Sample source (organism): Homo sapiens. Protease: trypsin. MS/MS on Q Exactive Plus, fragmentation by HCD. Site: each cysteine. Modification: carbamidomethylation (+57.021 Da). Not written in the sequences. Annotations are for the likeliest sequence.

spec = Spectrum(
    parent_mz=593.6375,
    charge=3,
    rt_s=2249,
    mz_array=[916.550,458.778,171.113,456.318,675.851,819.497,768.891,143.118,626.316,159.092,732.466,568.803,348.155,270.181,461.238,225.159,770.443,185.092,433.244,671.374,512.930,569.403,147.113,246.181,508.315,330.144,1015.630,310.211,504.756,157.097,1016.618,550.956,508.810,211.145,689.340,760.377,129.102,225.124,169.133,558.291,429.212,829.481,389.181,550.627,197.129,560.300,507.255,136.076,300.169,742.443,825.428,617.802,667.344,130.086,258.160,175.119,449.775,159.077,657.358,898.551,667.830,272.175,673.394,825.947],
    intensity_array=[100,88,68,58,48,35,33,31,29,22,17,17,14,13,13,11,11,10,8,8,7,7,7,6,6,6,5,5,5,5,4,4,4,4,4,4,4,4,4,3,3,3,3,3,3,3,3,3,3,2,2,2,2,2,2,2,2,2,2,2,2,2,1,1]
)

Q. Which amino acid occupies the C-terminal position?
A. Arginine (R).

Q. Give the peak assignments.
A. 175.119 y_1, 689.340 y_6, 504.756 y_8^2, 568.803 y_9^2, 626.316 y_10^2, 675.851 y_11^2, 768.891 y_12^2, 512.930 y_12^3, 825.428 y_13^2, 550.627 y_13^3, 429.212 b_3, 617.802 y_10-NH3^2, 760.377 y_12-NH3^2, 225.124 b_2-H2O, 136.076 immonium Y, 159.092 immonium W

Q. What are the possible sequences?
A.
#1 (+42.01)-SLWVDKYRPCSLGR: 99%